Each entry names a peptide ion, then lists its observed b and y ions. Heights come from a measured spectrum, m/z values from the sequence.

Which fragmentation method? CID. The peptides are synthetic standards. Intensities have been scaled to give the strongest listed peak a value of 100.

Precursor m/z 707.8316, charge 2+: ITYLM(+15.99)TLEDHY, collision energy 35
215.1390 5 = b2+
319.1401 7 = y2+
378.2024 11 = b3+
389.1743 1 = y6++
434.1670 13 = y3+
462.6920 2 = y7++
491.2864 11 = b4+
519.2341 5 = y8++
563.2096 42 = y4+
600.7657 100 = y9++
617.2946 18 = b10++
638.3218 13 = b5+
651.2896 24 = y10++
676.2937 36 = y5+
739.3695 5 = b6+
777.3414 51 = y6+
852.4536 10 = b7+
924.3768 70 = y7+
981.4962 5 = b8+
1037.4608 41 = y8+
1096.5231 3 = b9+
1200.5242 50 = y9+
1233.5820 1 = b10+
1301.5718 7 = y10+

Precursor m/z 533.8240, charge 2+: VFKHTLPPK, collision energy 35
244.1656 14 = y2+
247.1441 6 = b2+
278.1787 1 = y5++
307.1765 1 = b5++
341.2183 100 = y3+
346.7081 7 = y6++
375.2391 9 = b3+
410.7556 38 = y7++
454.3024 10 = y4+
460.7713 12 = b8++
484.2898 25 = y8++
512.2980 18 = b4+
555.3501 13 = y5+
613.3456 7 = b5+
692.4090 87 = y6+
726.4297 85 = b6+
820.5040 36 = y7+
823.4825 12 = b7+
920.5353 4 = b8+
967.5724 2 = y8+

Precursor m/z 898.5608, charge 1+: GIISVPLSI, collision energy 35
284.1969 1 = b3+
332.2180 1 = y3+
371.2289 1 = b4+
429.2708 100 = y4+
470.2973 10 = b5+
528.3392 3 = y5+
567.3501 1 = b6+
615.3712 5 = y6+
680.4341 3 = b7+
728.4553 2 = y7+
767.4662 9 = b8+
841.5393 1 = y8+

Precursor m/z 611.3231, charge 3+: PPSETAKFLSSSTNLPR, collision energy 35
175.1190 1 = y1+
193.1315 1 = y3++
195.1128 2 = b2+
250.1530 1 = y4++
272.1717 16 = y2+
282.1448 2 = b3+
344.1928 1 = y6++
356.1872 1 = b7++
385.2558 8 = y3+
411.1874 9 = b4+
429.7214 15 = b8++
431.2249 2 = y8++
486.2635 27 = b9++
499.2987 24 = y4+
512.2351 8 = b5+
529.7795 10 = b10++
561.3011 8 = y10++
573.2955 22 = b11++
583.2722 26 = b6+
600.3464 44 = y5+
625.3486 4 = y11++
660.8671 5 = y12++
667.3353 3 = b13++
687.3784 42 = y6+
711.3672 56 = b7+
711.3910 56 = y13++
724.3568 7 = b14++
774.4105 56 = y7+
775.9123 24 = y14++
780.8989 9 = b15++
819.4283 31 = y15++
829.4252 2 = b16++
858.4356 11 = b8+
861.4424 100 = y8+
867.9547 63 = y16++
971.5197 4 = b9+
974.5266 23 = y9+
1058.5516 2 = b10+
1121.5950 8 = y10+
1145.5837 1 = b11+
1232.6157 1 = b12+
1249.6899 1 = y11+
1320.7271 1 = y12+
1333.6635 1 = b13+
1447.7063 1 = b14+

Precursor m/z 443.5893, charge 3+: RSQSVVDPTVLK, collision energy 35
147.1128 2 = y1+
180.1363 1 = y3++
230.1192 6 = b4++
230.6601 1 = y4++
244.1404 8 = b2+
260.1969 3 = y2+
279.6534 63 = b5++
329.1876 62 = b6++
336.7000 24 = y6++
359.2653 2 = y3+
372.1990 7 = b3+
386.2342 83 = y7++
386.7010 83 = b7++
435.2274 6 = b8++
435.7684 4 = y8++
459.2310 31 = b4+
460.3130 7 = y4+
479.2844 1 = y9++
485.7513 1 = b9++
535.2855 4 = b10++
543.3137 5 = y10++
557.3657 49 = y5+
558.2994 99 = b5+
586.8297 1 = y11++
591.8275 3 = b11++
657.3679 9 = b6+
672.3926 75 = y6+
771.4611 100 = y7+
772.3948 47 = b7+
870.5295 1 = y8+
970.4952 1 = b9+
1069.5636 1 = b10+

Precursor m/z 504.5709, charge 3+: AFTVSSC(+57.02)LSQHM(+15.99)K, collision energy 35
147.1128 1 = y1+
216.1072 1 = y3++
219.1128 12 = b2+
280.1365 1 = y4++
294.1482 1 = y2+
320.1605 4 = b3+
323.6525 1 = y5++
380.1945 1 = y6++
419.2289 2 = b4+
431.2071 1 = y3+
460.2099 2 = y7++
503.7259 1 = y8++
547.2419 25 = y9++
559.2657 1 = y4+
593.2930 1 = b6+
596.7761 14 = y10++
609.7822 1 = b11++
646.2977 2 = y5+
647.2999 100 = y11++
720.8342 3 = y12++
759.3818 1 = y6+
866.4077 1 = b8+
1093.4764 1 = y9+

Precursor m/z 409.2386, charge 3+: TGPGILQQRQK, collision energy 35
147.1128 1 = y1+
159.0764 11 = b2+
216.1399 1 = y3++
256.1292 1 = b3+
275.1714 1 = y2+
280.1692 1 = y4++
313.1506 1 = b4+
344.1985 1 = y5++
400.7405 7 = y6++
426.2347 1 = b5+
431.2725 1 = y3+
457.2825 4 = y7++
485.7932 17 = y8++
534.3196 100 = y9++
539.3188 1 = b6+
540.3015 1 = b10++
559.3311 1 = y4+
562.8304 21 = y10++
667.3774 1 = b7+
687.3896 1 = y5+
795.4359 1 = b8+
800.4737 1 = y6+
913.5578 1 = y7+
951.5370 1 = b9+
970.5792 1 = y8+

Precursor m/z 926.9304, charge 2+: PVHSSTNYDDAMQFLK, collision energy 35
260.1969 1 = y2+
334.1874 5 = b3+
407.2653 4 = y3+
421.2194 3 = b4+
484.2313 1 = y8++
501.2198 1 = b9++
508.2514 2 = b5+
535.3239 4 = y4+
558.7333 1 = b10++
594.2518 1 = b11++
609.2991 3 = b6+
622.7844 1 = y10++
659.7720 1 = b12++
666.3643 4 = y5+
673.3083 1 = y11++
716.8243 1 = y12++
723.3420 7 = b7+
723.8013 7 = b13++
737.4014 16 = y6+
760.3403 1 = y13++
797.3356 6 = b14++
828.8698 100 = y14++
852.4284 14 = y7+
853.8776 8 = b15++
878.4040 6 = y15++
886.4053 8 = b8+
967.4553 10 = y8+
1001.4323 9 = b9+
1116.4592 14 = b10+
1130.5187 11 = y9+
1187.4963 4 = b11+
1244.5616 12 = y10+
1318.5369 7 = b12+
1345.6093 12 = y11+
1432.6414 16 = y12+
1446.5955 7 = b13+
1519.6733 21 = y13+
1593.6638 4 = b14+
1656.7323 2 = y14+
1706.7479 2 = b15+
1755.8007 1 = y15+

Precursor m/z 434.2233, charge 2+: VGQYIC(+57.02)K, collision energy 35
147.1128 10 = y1+
157.0972 14 = b2+
285.1557 32 = b3+
292.1490 1 = y4++
307.1435 33 = y2+
356.1783 56 = y5++
384.6891 5 = y6++
420.2275 42 = y3+
448.2191 11 = b4+
561.3031 10 = b5+
583.2908 100 = y4+
711.3494 47 = y5+
721.3338 18 = b6+
768.3709 74 = y6+

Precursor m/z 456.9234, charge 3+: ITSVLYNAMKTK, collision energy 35
147.1128 1 = y1+
215.1390 17 = b2+
248.1605 1 = y2+
254.1516 1 = y4++
289.6702 1 = y5++
302.1711 1 = b3+
346.6916 1 = y6++
376.2554 1 = y3+
401.2395 1 = b4+
428.2233 5 = y7++
484.7653 10 = y8++
507.2959 2 = y4+
514.3235 1 = b5+
534.2995 9 = y9++
561.3048 1 = b10++
577.8156 100 = y10++
578.3331 89 = y5+
628.3394 69 = y11++
677.3868 1 = b6+
692.3760 1 = y6+
791.4298 1 = b7+
855.4393 1 = y7+
862.4669 1 = b8+
968.5234 1 = y8+
993.5074 1 = b9+